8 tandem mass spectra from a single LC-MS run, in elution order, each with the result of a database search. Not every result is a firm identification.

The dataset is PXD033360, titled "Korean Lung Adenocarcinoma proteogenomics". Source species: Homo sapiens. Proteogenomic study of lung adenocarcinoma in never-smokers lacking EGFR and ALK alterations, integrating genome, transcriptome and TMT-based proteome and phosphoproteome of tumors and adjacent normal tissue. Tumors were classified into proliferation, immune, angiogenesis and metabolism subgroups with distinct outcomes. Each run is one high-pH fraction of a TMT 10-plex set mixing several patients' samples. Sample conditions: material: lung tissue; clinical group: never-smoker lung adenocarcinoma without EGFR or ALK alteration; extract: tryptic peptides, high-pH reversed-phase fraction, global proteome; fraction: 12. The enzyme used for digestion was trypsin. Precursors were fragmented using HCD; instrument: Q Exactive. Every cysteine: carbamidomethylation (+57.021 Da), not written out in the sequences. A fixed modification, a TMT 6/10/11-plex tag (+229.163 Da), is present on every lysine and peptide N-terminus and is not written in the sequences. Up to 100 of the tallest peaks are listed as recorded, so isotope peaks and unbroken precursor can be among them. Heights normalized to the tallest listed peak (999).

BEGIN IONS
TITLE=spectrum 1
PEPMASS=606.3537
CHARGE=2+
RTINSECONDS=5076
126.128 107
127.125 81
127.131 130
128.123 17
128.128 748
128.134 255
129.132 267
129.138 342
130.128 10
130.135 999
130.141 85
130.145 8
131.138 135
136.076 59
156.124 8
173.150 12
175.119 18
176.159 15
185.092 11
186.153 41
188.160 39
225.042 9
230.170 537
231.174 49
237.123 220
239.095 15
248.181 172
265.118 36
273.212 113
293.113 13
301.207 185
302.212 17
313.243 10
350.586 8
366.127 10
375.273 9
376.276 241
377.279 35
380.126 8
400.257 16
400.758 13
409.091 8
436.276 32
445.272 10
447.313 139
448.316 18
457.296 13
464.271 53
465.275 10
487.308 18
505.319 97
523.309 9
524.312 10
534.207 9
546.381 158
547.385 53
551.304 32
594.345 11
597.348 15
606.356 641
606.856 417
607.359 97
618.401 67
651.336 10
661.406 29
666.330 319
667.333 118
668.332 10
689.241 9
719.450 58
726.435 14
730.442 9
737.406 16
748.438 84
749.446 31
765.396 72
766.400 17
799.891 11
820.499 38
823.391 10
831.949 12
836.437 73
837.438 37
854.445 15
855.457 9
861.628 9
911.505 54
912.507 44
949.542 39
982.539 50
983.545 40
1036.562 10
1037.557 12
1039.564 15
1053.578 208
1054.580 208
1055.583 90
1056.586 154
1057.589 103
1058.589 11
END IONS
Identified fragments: 376.28 is y1 | 447.31 is y2 | 546.38 is y3 | 661.41 is y4 | 748.44 is y5 | 911.51 is y6 | 301.21 is b1 | 464.27 is b2 | 551.30 is b3 | 666.33 is b4 | 765.40 is b5 | 836.44 is b6 | 273.21 is a1 | 436.28 is a2 | 523.31 is a3 | 737.41 is a5 | 597.35 is precursor-18(2+) | 606.36 is precursor(2+) | 366.13 is int YSD | 136.08 is imm(Y) | 230.17 is cleaved tag | 126.13 is reporter | 127.13 is reporter | 127.13 is reporter | 128.12 is reporter | 128.13 is reporter | 128.13 is reporter | 129.13 is reporter | 129.14 is reporter | 130.13 is reporter | 130.14 is reporter | 130.14 is reporter | 130.15 is reporter | 131.14 is reporter | 231.17 is cleaved tag M+1 | 302.21 is b1 M+1 | 377.28 is y1 M+1 | 448.32 is y2 M+1 | 465.28 is b2 M+1 | 547.39 is y3 M+1 | 606.86 is precursor(2+) M+1 | 607.36 is precursor(2+) M+2 | 667.33 is b4 M+1 | 668.33 is b4 M+2 | 749.45 is y5 M+1 | 766.40 is b5 M+1 | 837.44 is b6 M+1 | 912.51 is y6 M+1
Suggested sequence: AYSDVAK
Estimated probability: 99%
Chemical formula: C49[13C]8H92N10[15N]2O16; Precursor error: -2.9 ppm; Bonds covered: 6 of 6; Neutral mass: 1210.693 Da

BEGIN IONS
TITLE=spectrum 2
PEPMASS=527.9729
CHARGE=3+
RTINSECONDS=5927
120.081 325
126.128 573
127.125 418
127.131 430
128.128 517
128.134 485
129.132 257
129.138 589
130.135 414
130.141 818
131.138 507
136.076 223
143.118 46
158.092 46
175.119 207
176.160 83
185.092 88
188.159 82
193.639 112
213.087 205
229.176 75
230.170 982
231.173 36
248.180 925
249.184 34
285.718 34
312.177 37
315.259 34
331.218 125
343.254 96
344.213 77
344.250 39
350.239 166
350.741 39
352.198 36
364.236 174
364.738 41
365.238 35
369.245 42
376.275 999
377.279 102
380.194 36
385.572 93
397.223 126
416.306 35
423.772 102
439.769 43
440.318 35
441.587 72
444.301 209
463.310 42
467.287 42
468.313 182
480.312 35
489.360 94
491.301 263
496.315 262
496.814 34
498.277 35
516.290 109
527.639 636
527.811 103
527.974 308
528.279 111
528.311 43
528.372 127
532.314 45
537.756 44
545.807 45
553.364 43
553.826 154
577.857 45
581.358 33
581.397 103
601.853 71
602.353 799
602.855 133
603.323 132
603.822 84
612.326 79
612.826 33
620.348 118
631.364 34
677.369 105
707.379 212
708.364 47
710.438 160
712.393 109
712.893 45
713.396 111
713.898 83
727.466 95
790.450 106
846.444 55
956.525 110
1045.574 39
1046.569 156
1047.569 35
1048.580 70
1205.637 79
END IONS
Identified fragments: 376.28 is y1 | 491.30 is y2 | 620.35 is y3 | 707.38 is y4 | 193.64 is b1(2+) | 727.47 is b4 | 364.24 is b4(2+) | 545.81 is b7(2+) | 1205.64 is b8 | 603.32 is b8(2+) | 468.31 is b2-17 | 581.40 is b3-17 | 710.44 is b4-17 | 527.64 is precursor(3+) | 120.08 is imm(F) | 230.17 is cleaved tag | 126.13 is reporter | 127.13 is reporter | 127.13 is reporter | 128.13 is reporter | 128.13 is reporter | 129.13 is reporter | 129.14 is reporter | 130.14 is reporter | 130.14 is reporter | 131.14 is reporter | 231.17 is cleaved tag M+1 | 364.74 is b4(2+) M+1 | 365.24 is b4(2+) M+2 | 377.28 is y1 M+1 | 527.97 is precursor(3+) M+1 | 528.31 is precursor(3+) M+2 | 603.82 is b8(2+) M+1
Suggested sequence: RVIEFSEDK at M+1
Estimated probability: 99%
Chemical formula: C65[13C]8H119N15[15N]2O21; Bonds covered: 6 of 8; Source protein: Tight junction-associated protein 1 (TJAP1, Q5JTD0); Neutral mass: 1580.897 Da (M+1 peak)

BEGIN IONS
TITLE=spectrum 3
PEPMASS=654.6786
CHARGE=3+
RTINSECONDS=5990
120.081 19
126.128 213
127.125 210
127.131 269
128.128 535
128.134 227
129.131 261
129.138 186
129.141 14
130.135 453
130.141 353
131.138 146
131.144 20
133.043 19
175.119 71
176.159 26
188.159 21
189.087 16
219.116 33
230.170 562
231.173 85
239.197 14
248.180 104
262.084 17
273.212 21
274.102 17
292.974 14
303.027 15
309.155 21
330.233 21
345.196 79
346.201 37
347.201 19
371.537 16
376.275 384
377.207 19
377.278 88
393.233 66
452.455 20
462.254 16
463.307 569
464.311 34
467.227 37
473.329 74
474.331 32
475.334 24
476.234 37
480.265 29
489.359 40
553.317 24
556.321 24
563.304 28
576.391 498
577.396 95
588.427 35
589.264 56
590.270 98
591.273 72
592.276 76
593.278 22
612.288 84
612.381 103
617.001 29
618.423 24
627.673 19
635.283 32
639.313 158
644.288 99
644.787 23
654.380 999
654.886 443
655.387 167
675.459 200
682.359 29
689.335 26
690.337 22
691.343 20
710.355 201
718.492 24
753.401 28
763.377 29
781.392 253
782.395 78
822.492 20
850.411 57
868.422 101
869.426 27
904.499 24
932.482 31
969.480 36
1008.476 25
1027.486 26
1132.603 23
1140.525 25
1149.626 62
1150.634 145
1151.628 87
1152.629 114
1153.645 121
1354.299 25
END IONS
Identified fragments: 376.28 is y1 | 463.31 is y2 | 576.39 is y3 | 675.46 is y4 | 822.49 is y5 | 393.23 is b1 | 480.27 is b2 | 710.36 is b4 | 781.39 is b5 | 868.42 is b6 | 969.48 is b7 | 1140.53 is b9 | 682.36 is y11-18(2+) | 462.25 is b2-18 | 563.30 is b3-18 | 763.38 is b5-18 | 850.41 is b6-18 | 1008.48 is b8-18 | 553.32 is a3 | 753.40 is a5 | 189.09 is int ST | 262.08 is int NM(+15.99) | 230.17 is cleaved tag | 126.13 is reporter | 127.13 is reporter | 127.13 is reporter | 128.13 is reporter | 128.13 is reporter | 129.13 is reporter | 129.14 is reporter | 129.14 is reporter | 130.14 is reporter | 130.14 is reporter | 131.14 is reporter | 131.14 is reporter | 231.17 is cleaved tag M+1 | 377.28 is y1 M+1 | 464.31 is y2 M+1 | 577.40 is y3 M+1 | 782.40 is b5 M+1 | 869.43 is b6 M+1
Suggested sequence: YSTEASTGNM(+15.99)VISK
Estimated probability: 99%
Chemical formula: C78[13C]8H142N18[15N]2O29S; Precursor error: -2.1 ppm; Bonds covered: 11 of 13; Source protein: Olfactomedin-4 (OLFM4, Q6UX06); Neutral mass: 1961.014 Da

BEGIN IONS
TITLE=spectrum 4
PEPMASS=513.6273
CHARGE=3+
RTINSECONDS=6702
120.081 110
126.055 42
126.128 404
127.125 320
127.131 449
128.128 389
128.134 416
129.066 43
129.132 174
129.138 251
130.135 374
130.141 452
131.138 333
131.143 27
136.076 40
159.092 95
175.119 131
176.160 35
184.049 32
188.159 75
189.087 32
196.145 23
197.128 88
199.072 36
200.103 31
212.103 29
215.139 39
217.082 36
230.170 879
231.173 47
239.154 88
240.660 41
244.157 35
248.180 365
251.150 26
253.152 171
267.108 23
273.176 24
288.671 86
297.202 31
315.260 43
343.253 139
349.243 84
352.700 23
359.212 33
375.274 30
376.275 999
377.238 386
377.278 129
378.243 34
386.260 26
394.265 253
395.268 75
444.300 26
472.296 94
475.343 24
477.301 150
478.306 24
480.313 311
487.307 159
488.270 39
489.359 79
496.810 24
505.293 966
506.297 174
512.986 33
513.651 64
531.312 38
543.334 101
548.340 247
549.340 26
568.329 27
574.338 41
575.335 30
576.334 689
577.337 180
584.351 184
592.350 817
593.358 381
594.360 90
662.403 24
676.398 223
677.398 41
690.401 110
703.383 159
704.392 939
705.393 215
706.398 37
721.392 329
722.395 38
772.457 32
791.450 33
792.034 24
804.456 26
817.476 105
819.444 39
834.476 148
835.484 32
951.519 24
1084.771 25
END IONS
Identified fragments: 376.28 is y1 | 592.35 is y3 | 721.39 is y4 | 834.48 is y5 | 377.24 is b1 | 505.29 is b2 | 576.33 is b3 | 704.39 is b4 | 817.48 is b5 | 487.31 is y2-18 | 244.16 is y2-18(2+) | 574.34 is y3-18 | 703.38 is y4-18 | 488.27 is b2-17 | 349.24 is a1 | 477.30 is a2 | 548.34 is a3 | 676.40 is a4 | 189.09 is int ES-28 | 199.07 is int ES-18 | 200.10 is int QA | 217.08 is int ES | 120.08 is imm(F) | 230.17 is cleaved tag | 126.13 is reporter | 127.13 is reporter | 127.13 is reporter | 128.13 is reporter | 128.13 is reporter | 129.13 is reporter | 129.14 is reporter | 130.14 is reporter | 130.14 is reporter | 131.14 is reporter | 131.14 is reporter | 231.17 is cleaved tag M+1 | 377.28 is y1 M+1 | 378.24 is b1 M+1 | 478.31 is a2 M+1 | 506.30 is b2 M+1 | 549.34 is a3 M+1 | 577.34 is b3 M+1 | 593.36 is y3 M+1 | 594.36 is y3 M+2 | 677.40 is a4 M+1 | 705.39 is b4 M+1 | 706.40 is b4 M+2 | 722.40 is y4 M+1 | 835.48 is y5 M+1
Suggested sequence: FQAQLESEK at M+1
Estimated probability: 99%
Chemical formula: C63[13C]8H114N14[15N]2O21; Bonds covered: 7 of 8; Source protein: TATA element modulatory factor (TMF1, P82094); Neutral mass: 1537.860 Da (M+1 peak)

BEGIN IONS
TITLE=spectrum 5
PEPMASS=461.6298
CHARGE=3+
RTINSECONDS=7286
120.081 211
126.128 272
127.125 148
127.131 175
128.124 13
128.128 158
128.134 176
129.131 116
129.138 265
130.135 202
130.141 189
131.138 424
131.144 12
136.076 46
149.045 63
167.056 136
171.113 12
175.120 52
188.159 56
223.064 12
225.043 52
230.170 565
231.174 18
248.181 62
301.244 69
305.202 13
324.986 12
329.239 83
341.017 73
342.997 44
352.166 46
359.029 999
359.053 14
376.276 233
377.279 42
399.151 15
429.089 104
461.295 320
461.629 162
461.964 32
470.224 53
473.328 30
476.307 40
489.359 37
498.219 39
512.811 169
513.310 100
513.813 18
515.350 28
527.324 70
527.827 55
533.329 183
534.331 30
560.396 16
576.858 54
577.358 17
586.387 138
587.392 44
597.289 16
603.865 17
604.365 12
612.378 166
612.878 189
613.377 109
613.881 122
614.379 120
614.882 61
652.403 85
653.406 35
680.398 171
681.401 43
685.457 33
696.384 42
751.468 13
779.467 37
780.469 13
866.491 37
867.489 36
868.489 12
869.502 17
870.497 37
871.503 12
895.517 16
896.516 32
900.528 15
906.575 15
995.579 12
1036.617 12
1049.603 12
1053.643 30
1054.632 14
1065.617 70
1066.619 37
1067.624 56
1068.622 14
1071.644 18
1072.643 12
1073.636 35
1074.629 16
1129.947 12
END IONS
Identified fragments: 376.28 is y1 | 906.58 is y6 | 1053.64 is y7 | 527.32 is y7(2+) | 329.24 is b1 | 476.31 is b2 | 533.33 is b3 | 680.40 is b4 | 779.47 is b5 | 515.35 is y2-17 | 586.39 is y3-17 | 685.46 is y4-17 | 1036.62 is y7-17 | 301.24 is a1 | 652.40 is a4 | 751.47 is a5 | 461.30 is precursor(3+) | 352.17 is int FGF | 120.08 is imm(F) | 230.17 is cleaved tag | 126.13 is reporter | 127.13 is reporter | 127.13 is reporter | 128.12 is reporter | 128.13 is reporter | 128.13 is reporter | 129.13 is reporter | 129.14 is reporter | 130.14 is reporter | 130.14 is reporter | 131.14 is reporter | 131.14 is reporter | 231.17 is cleaved tag M+1 | 377.28 is y1 M+1 | 461.63 is precursor(3+) M+1 | 461.96 is precursor(3+) M+2 | 527.83 is y7(2+) M+1 | 534.33 is b3 M+1 | 587.39 is y3-17 M+1 | 653.41 is a4 M+1 | 681.40 is b4 M+1 | 780.47 is b5 M+1
Suggested sequence: VFGFVARK at M+1
Estimated probability: 99%
Chemical formula: C61[13C]8H110N14[15N]2O13; Bonds covered: 6 of 7; Source protein: Tensin-3 (TNS3, Q68CZ2); Neutral mass: 1381.868 Da (M+1 peak)

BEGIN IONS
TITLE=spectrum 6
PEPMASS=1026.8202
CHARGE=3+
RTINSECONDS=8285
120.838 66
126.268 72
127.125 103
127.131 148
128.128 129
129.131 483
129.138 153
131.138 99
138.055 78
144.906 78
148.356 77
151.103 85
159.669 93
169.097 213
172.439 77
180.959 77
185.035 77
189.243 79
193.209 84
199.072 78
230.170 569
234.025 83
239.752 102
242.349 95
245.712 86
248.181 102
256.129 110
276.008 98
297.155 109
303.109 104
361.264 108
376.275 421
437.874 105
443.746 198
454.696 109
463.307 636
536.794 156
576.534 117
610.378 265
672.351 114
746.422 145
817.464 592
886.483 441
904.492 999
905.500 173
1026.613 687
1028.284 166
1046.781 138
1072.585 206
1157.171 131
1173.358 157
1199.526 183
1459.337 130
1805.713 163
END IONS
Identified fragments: 376.28 is y1 | 463.31 is y2 | 610.38 is y3 | 1199.53 is y8 | 746.42 is b6 | 817.46 is b7 | 904.49 is b8 | 1072.59 is b10 | 886.48 is b8-18 | 169.10 is int PA | 256.13 is int ASP | 230.17 is cleaved tag | 127.13 is reporter | 127.13 is reporter | 128.13 is reporter | 129.13 is reporter | 129.14 is reporter | 131.14 is reporter | 905.50 is b8 M+1
Suggested sequence: GISTSAASPAVGTVGM(+15.99)DMDEDDDFSK at M+1
Estimated probability: 45%
Next best: GISTSAASPAVGTVGMDM(+15.99)DEDDDFSK at M+1, probability 45%
Source protein: Apolipoprotein B-100 (APOB, P04114); Neutral mass: 3077.439 Da (M+1 peak)

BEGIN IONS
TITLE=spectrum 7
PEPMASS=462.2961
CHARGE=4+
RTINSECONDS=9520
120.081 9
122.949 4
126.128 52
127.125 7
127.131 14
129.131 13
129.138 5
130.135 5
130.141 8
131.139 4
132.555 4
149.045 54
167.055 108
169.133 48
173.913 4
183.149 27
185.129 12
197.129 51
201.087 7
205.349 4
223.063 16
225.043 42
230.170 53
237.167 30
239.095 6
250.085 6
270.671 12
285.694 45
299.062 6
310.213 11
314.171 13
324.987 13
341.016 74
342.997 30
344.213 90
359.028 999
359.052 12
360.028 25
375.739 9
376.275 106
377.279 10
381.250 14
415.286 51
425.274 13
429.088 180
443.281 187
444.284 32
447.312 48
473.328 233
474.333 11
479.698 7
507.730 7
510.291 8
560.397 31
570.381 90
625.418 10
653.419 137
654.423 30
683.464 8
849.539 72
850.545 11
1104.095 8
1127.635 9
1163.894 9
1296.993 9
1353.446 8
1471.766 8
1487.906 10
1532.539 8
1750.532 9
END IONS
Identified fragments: 376.28 is y1 | 473.33 is y2 | 237.17 is y2(2+) | 570.38 is y3 | 285.69 is y3(2+) | 683.46 is y4 | 344.21 is b1 | 443.28 is b2 | 653.42 is b4 | 849.54 is b6 | 425.27 is b2-18 | 415.29 is a2 | 625.42 is a4 | 310.21 is int VPL | 314.17 is int IAE | 381.25 is int PVIA | 510.29 is int PVIAE | 230.17 is cleaved tag | 126.13 is reporter | 127.13 is reporter | 127.13 is reporter | 129.13 is reporter | 129.14 is reporter | 130.14 is reporter | 130.14 is reporter | 131.14 is reporter | 377.28 is y1 M+1 | 444.28 is b2 M+1 | 474.33 is y2 M+1 | 654.42 is b4 M+1 | 850.55 is b6 M+1
Suggested sequence: NVPLPVIAELPPK at M+1
Estimated probability: 99%
Chemical formula: C82[13C]8H151N17[15N]2O21; Bonds covered: 8 of 12; Neutral mass: 1845.155 Da (M+1 peak)

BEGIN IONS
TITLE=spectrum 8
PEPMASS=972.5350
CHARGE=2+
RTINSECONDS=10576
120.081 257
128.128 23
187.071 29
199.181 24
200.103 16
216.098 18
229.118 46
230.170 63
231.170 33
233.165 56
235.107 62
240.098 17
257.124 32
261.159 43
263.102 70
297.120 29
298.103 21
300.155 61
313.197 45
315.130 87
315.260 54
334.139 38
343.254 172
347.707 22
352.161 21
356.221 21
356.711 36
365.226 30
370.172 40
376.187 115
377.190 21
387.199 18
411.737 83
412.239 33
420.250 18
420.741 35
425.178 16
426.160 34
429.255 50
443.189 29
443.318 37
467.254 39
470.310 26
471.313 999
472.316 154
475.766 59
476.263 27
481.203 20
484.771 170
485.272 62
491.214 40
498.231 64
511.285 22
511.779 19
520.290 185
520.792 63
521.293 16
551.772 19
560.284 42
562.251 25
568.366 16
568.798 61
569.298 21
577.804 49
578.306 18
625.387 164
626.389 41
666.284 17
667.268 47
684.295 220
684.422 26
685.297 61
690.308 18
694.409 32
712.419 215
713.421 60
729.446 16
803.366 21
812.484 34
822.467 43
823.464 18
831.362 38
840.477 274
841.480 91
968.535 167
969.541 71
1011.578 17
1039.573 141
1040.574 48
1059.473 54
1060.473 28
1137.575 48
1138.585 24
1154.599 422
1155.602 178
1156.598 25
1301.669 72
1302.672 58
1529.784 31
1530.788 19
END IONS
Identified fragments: 231.17 is y2 | 343.25 is b1 | 471.31 is b2 | 568.37 is b3 | 625.39 is b4 | 712.42 is b5 | 840.48 is b6 | 968.54 is b7 | 1039.57 is b8 | 1154.60 is b9 | 1301.67 is b10 | 1529.78 is b12 | 694.41 is b5-18 | 822.47 is b6-18 | 1137.58 is b9-17 | 315.26 is a1 | 443.32 is a2 | 684.42 is a5 | 812.48 is a6 | 1011.58 is a8 | 187.07 is int AD | 200.10 is int QA | 216.10 is int SQ | 229.12 is int LD | 233.17 is int FL-28 | 235.11 is int DF-28 | 257.12 is int QQ | 261.16 is int FL | 263.10 is int DF | 300.16 is int LDA | 315.13 is int QAD | 334.14 is int ADF | 370.17 is int QPGS | 376.19 is int DFL | 443.19 is int QQAD | 491.21 is int DFLD | 498.23 is int PGSQQ | 120.08 is imm(F) | 230.17 is cleaved tag | 128.13 is reporter | 377.19 is int DFL M+1 | 472.32 is b2 M+1 | 626.39 is b4 M+1 | 713.42 is b5 M+1 | 823.46 is b6-18 M+1 | 841.48 is b6 M+1 | 969.54 is b7 M+1 | 1040.57 is b8 M+1 | 1138.59 is b9-17 M+1 | 1155.60 is b9 M+1 | 1156.60 is b9 M+2 | 1302.67 is b10 M+1 | 1530.79 is b12 M+1
Suggested sequence: IQPGSQQADFLDALIV
Estimated probability: 99%
Chemical formula: C85[13C]4H143N20[15N]O27; Precursor error: -0.6 ppm; Bonds covered: 12 of 15; Source protein: X-ray repair cross-complementing protein 5 (XRCC5, P13010); Neutral mass: 1943.055 Da